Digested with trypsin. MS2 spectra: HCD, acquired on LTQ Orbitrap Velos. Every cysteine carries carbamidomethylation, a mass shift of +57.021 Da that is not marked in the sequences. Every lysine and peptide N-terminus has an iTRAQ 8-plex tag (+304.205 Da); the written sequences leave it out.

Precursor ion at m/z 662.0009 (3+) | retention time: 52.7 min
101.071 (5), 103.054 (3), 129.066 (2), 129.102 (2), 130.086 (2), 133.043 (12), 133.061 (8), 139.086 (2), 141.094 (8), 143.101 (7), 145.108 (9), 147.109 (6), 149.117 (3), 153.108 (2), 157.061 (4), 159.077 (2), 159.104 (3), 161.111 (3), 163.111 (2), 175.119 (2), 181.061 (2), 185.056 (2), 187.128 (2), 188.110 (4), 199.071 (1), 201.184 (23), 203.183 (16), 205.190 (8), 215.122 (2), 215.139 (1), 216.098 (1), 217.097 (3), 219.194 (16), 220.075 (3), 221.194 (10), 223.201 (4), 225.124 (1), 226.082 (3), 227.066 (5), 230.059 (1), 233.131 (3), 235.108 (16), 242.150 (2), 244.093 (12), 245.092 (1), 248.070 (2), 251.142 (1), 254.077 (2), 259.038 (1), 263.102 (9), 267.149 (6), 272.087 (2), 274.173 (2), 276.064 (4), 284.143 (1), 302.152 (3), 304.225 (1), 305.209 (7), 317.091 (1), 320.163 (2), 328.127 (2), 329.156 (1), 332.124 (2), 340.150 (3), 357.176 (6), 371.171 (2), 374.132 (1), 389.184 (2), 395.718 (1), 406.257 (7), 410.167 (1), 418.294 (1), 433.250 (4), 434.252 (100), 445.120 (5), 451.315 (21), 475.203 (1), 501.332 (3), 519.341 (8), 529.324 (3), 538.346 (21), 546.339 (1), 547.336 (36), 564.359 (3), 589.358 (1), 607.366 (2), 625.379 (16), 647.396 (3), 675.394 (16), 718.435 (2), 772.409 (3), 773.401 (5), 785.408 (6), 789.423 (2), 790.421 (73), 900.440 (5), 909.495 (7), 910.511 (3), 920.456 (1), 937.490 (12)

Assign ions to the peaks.
| m/z | ion |
|---|---|
| 451.315 | y1 +K |
| 538.346 | y2 +S |
| 625.379 | y3 +S |
| 785.408 | y4 +C |
| 900.440 | y5 +D |
| 434.252 | b1 +E |
| 547.336 | b2 +I |
| 675.394 | b3 +Q |
| 790.421 | b4 +D |
| 937.490 | b5 +F |
| 607.366 | y3-18 |
| 529.324 | b2-18 |
| 772.409 | b4-18 |
| 773.401 | b4-17 |
| 920.456 | b5-17 |
| 406.257 | a1 |
| 519.341 | a2 |
| 647.396 | a3 |
| 909.495 | a5 |
| 216.098 | QD-28 internal |
| 220.075 | CS-28 internal |
| 230.059 | CS-18 internal |
| 235.108 | DF-28 internal |
| 242.150 | IQ internal |
| 244.093 | QD internal |
| 248.070 | CS internal |
| 263.102 | DF internal |
| 276.064 | DC internal |
| 357.176 | IQD internal |
| 410.167 | DFF internal |
| 101.071 | imm(Q) |
| 133.043 | imm(C(cam)) |
| 305.209 | tag ion |
| 245.092 | QD internal iso1 |
| 910.511 | a5 iso1 |

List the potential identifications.
EIQDFFDCSSK [secure, 99%]

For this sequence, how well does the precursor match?
The mass error is -3.0 ppm, as the calculated m/z is 662.0029.

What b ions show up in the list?
b1, b2, b3, b4 and b5.

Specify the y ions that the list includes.
y1, y2, y3, y4 and y5.